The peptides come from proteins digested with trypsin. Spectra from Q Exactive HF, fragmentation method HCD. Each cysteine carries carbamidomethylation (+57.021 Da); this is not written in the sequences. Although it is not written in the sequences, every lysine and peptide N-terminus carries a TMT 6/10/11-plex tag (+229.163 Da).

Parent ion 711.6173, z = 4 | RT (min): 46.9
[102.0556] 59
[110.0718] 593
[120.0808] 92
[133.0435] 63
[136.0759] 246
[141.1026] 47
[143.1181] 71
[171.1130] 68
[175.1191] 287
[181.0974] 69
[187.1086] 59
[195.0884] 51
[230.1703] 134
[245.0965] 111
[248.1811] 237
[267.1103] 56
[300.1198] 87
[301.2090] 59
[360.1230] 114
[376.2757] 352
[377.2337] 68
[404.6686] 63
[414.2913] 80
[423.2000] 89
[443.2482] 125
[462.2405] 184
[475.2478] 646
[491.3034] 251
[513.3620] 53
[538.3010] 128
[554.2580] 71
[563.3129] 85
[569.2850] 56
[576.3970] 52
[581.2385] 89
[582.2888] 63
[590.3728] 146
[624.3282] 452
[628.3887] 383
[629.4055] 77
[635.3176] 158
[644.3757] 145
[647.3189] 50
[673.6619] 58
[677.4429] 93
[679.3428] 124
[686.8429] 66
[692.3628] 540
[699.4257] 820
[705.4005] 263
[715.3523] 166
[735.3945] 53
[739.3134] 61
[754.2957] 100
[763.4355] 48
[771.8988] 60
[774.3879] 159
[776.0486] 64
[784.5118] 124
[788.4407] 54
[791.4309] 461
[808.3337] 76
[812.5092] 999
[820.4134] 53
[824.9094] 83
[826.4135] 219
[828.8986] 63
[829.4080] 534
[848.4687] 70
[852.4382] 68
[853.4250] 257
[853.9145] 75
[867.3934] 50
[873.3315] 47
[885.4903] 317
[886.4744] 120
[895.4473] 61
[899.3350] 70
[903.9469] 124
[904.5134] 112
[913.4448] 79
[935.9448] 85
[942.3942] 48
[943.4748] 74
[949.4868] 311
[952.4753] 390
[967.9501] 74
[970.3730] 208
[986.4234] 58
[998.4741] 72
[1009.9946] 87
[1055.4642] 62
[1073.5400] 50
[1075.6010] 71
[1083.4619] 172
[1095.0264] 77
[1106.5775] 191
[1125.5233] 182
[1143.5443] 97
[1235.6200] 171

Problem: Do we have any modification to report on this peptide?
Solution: Yes. What should be reported: oxidation on M18.

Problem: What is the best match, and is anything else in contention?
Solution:
1. AIVDALPPPCESACALPM(ox)DVDK - 0.99

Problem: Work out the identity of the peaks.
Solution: 102.0556 is imm E, 133.0435 is imm C(cam), 230.1703 is intact tag, 301.2090 is b1, 360.1230 is int(PM(ox)D), 376.2757 is y1, 414.2913 is b2, 443.2482 is y6-CH4SO++, 475.2478 is y6++, 491.3034 is y2, 513.3620 is b3, 581.2385 is int(PPPCE), 590.3728 is y3, 628.3887 is b4, 647.3189 is y9++, 699.4257 is b5, 705.4005 is y4, 784.5118 is a6, 788.4407 is y5-CH4SO, 812.5092 is b6, 852.4382 is y5, 885.4903 is y6-CH4SO, 935.9448 is y15-CH4SO++, 949.4868 is y6, 967.9501 is y15++

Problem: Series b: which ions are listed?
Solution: b1, b2, b3, b4, b5 and b6.